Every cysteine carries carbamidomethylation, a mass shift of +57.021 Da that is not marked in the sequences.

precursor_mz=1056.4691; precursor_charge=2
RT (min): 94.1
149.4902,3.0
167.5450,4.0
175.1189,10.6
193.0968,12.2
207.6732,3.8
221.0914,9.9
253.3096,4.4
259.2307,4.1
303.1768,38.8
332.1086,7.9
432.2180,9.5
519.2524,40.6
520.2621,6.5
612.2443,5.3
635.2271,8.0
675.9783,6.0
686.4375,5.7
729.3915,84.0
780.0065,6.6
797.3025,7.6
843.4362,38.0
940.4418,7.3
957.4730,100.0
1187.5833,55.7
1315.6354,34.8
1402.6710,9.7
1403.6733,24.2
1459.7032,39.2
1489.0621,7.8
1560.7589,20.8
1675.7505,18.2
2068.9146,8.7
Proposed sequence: GYTDDTGSQMVNNPLSEQR
Est. probability: 99%
Modified residues: none; Elemental formula: C85H134N26O35S; Theoretical neutral mass: 2110.9226 Da; Precursor error: +0.5 ppm; Neutral mass: 2110.924 Da; Order not fixed by the main ion series: G1-Y2, T3-D4, M10-V11, P14-L15
Interpreted peaks: 175.12: y1; 303.18: y2; 432.22: y3; 519.25: y4; 729.39: y6; 843.44: y7; 957.47: y8; 1187.58: y10; 1315.64: y11; 1402.67: y12; 1459.70: y13; 1560.76: y14; 1675.75: y15; 221.09: b2; 797.30: b8; 940.44: y8-NH3; 520.26: y9-NH3^2; 635.23: b6-H2O; 193.10: a2; 332.11: internal TDD

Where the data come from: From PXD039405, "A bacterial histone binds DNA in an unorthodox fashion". Conditions of this sample: organism: Bdellovibrio bacteriovorus; material: cells; extract: whole cell extract; method: Q Exactive, HCD, 120 min gradient. Protein cleavage by trypsin. The spectra were recorded with HCD fragmentation.